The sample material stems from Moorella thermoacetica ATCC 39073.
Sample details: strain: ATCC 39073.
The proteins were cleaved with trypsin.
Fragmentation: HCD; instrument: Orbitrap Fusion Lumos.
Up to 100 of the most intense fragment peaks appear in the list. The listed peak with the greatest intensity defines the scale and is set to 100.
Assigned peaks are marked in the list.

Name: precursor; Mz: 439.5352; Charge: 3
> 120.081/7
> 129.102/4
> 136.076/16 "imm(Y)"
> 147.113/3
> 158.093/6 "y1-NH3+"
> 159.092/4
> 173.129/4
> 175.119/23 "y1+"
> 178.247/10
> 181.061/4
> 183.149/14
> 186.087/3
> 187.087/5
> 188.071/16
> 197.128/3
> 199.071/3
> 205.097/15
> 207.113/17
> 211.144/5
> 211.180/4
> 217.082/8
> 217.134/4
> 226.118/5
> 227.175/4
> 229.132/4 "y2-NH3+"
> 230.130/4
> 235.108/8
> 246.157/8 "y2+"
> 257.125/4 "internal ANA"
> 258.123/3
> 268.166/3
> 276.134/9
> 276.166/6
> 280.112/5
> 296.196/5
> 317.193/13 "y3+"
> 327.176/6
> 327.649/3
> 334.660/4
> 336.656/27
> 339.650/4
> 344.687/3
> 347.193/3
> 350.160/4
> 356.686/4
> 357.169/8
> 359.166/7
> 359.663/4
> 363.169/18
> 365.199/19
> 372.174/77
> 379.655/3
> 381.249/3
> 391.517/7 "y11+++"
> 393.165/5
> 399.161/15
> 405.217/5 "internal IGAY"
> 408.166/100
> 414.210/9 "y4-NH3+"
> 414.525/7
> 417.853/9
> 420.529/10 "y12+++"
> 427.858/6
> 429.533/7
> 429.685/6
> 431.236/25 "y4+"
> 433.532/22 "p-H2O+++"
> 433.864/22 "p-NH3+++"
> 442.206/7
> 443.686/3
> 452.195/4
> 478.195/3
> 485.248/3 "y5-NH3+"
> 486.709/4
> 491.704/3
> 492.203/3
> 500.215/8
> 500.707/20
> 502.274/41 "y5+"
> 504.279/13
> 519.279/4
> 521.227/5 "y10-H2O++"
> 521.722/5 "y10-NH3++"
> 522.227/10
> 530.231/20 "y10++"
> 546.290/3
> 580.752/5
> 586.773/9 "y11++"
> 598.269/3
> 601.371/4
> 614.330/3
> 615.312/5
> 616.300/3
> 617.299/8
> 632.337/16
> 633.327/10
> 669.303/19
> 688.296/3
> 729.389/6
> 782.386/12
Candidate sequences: {"GSIGAYLDANAAR + a calcium ion in place of two protons (+37.947 Da) (site open)": 0.90}
Neutral mass: 1315.584 Da